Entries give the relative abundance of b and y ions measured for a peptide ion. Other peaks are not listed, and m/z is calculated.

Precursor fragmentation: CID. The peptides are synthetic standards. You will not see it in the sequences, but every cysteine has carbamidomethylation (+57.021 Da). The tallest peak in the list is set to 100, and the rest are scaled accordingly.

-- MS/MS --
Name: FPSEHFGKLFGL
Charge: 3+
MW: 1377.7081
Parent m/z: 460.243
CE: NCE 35
       mz   rel_int       Ion
  132.102         1        y1
  189.123         2        y2
  245.128         5        b2
  289.189         1      y5++
  299.635         5      b5++
  332.160         1        b3
  336.192         2        y3
  373.169         2      b6++
  391.234        10      y7++
  401.680         1      b7++
  449.276         1        y4
  465.727         1      b8++
  522.269         3      b9++
  524.285         2      y9++
  567.801        47     y10++
  577.371         1        y5
  595.803         2     b10++
  598.262         8        b5
  616.327       100     y11++
  624.314         4     b11++
  634.392        10        y6
  745.330         1        b6
  781.461         5        y7
  802.352         1        b7
  918.520         1        y8
  930.447         1        b8
 1043.531         1        b9
 1047.562         1        y9
 1134.594         1       y10

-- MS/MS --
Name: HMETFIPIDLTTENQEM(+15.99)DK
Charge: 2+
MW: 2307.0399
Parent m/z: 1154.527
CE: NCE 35
       mz   rel_int       Ion
  398.149         2        b3
  409.175         1        y3
  499.197         2        b4
  538.218         2        y4
  556.232         1      y9++
  599.302         1     b10++
  612.774         2     y10++
  646.265        12        b5
  666.276         2        y5
  670.288         1     y11++
  700.350         1     b12++
  759.349        63        b6
  775.356         1     y13++
  780.319         6        y6
  856.402         1        b7
  885.922         1     b15++
  905.432         1     y15++
  909.362         2        y7
  950.443         1     b16++
  955.956         1     y16++
  969.486         5        b8
 1010.410         7        y8
 1020.478         1     y17++
 1023.961         2     b17++
 1081.474         2     b18++
 1084.513        11        b9
 1111.457        11        y9
 1197.597         5       b10
 1224.541        16       y10
 1298.645         4       b11
 1339.568         6       y11
 1399.693         1       b12
 1452.652         1       y12
 1528.735         6       b13
 1549.705       100       y13
 1642.778         1       b14
 1662.789        10       y14
 1770.837         1       b15
 1809.858         2       y15
 1899.879         1       b16
 1910.905         4       y16

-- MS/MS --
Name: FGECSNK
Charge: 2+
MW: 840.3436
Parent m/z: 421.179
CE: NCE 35
       mz   rel_int       Ion
  147.113        12        y1
  205.097        50        b2
  261.156         9        y2
  319.134         5      y5++
  334.140        21        b3
  347.645         7      y6++
  348.188        16        y3
  494.170        17        b4
  508.218        60        y4
  581.202         4        b5
  637.261        78        y5
  694.282       100        y6
  695.245        24        b6

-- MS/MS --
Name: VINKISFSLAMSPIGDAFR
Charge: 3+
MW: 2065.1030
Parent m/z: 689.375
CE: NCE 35
       mz   rel_int       Ion
  197.116         1      y3++
  213.160         2        b2
  228.152         1      b4++
  283.140         1      y5++
  322.187         4        y2
  327.203         3        b3
  328.211         2      b6++
  388.208        39      y7++
  393.224         6        y3
  431.725        23      y8++
  445.261         3      b8++
  455.298         6        b4
  497.245        10      y9++
  501.803         6      b9++
  508.251         8        y4
  532.763         5     y10++
  537.321        31     b10++
  565.273        29        y5
  568.382         9        b5
  589.305        10     y11++
  632.821        20     y12++
  646.358        66     b12++
  655.414        11        b6
  678.357        18        y6
  694.884         1     b13++
  706.356         5     y13++
  749.872         3     y14++
  751.426        11     b14++
  775.410       100        y7
  779.937         5     b15++
  802.482         8        b7
  806.414         2     y15++
  837.450         5     b16++
  862.442        62        y8
  870.461         5     y16++
  872.969         4     b17++
  889.514         7        b8
  927.483        12     y17++
  946.503         5     b18++
  993.482        21        y9
 1002.598         9        b9
 1064.519         6       y10
 1073.635        19       b10
 1177.603         1       y11
 1204.676         9       b11
 1264.635         1       y12
 1291.708        10       b12
 1388.761         1       b13

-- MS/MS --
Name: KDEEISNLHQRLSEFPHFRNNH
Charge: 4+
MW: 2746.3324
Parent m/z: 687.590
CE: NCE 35
       mz   rel_int       Ion
  229.782         1     y5+++
  244.129         5        b2
  270.120         2        y2
  275.469         1     y6+++
  308.153         1      b5++
  344.170         8      y5++
  356.177         5     b9+++
  373.172         4        b3
  384.163         3        y3
  412.699        23      y6++
  450.897         2    b11+++
  461.226        22      y7++
  465.232         1      b8++
  466.562         9    y11+++
  488.592         2    b12+++
  502.214         5        b4
  517.602         7    b13+++
  518.596         5    y12+++
  534.760        56      y8++
  540.264         8        y4
  560.616        11    b14+++
  599.281         6      y9++
  606.968        14    y14+++
  609.639        14    b15+++
  615.298         8        b5
  641.990        12    b16+++
  687.332         1        y5
  687.676         1    b17+++
  699.339         4     y11++
  702.330         4        b6
  711.688        58    y17+++
  732.384         5     b12++
  736.699         4    b18+++
  749.382        32    y18+++
  777.390        12     y12++
  788.733         5    b19+++
  792.397        38    y19+++
  816.373       100        b7
  824.391        39        y6
  826.747        15    b20+++
  835.411        24    y20+++
  840.421        96     b14++
  841.419        45     y13++
  864.762        68    b21+++
  909.948        13     y14++
  913.955        57     b15++
  921.444        19        y7
  929.457         6        b8
  962.482         5     b16++
  966.490        29     y15++
 1023.512         7     y16++
 1031.011         3     b17++
 1066.516        12        b9
 1067.028        12     y17++
 1068.512         5        y8
 1104.545         1     b18++
 1123.570         4     y18++
 1182.596         1     b19++
 1188.091         1     y19++
 1194.575         1       b10
 1197.555         2        y9
 1239.617         1     b20++
 1252.613         1     y20++
 1284.587         1       y10
 1296.639         1     b21++
 1397.671         1       y11
 1553.772         1       y12
 1681.831         1       y13
 1826.903         1       b15